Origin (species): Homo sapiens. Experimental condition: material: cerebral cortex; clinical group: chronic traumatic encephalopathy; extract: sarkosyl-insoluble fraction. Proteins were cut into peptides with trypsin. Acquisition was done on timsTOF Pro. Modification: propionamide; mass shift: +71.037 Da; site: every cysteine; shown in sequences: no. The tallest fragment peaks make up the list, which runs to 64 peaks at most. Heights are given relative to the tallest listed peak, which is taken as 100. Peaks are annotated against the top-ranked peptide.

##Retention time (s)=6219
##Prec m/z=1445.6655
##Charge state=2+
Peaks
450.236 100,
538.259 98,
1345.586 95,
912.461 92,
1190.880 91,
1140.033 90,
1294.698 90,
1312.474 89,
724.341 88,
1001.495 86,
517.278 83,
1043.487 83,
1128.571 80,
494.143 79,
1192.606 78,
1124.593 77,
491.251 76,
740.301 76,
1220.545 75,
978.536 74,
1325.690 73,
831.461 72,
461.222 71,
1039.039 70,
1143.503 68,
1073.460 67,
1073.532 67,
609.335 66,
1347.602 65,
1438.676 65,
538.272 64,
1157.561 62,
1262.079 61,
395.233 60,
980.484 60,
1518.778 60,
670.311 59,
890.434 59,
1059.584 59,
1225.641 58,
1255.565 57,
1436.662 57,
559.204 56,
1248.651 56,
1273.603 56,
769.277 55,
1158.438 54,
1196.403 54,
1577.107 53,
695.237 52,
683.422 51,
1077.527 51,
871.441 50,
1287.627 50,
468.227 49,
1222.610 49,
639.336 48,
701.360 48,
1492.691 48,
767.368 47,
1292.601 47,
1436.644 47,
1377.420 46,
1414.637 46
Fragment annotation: 538.259 y4, 740.301 b7-H2O, 912.461 y7, 1043.487 y8, 1255.565 b12-H2O, 1273.603 b12, 1345.586 y23^2, 1436.662 parent-H2O^2
Candidates, best first:
1. SLPEDDTSMAILSMLQDMNFINNYK: about even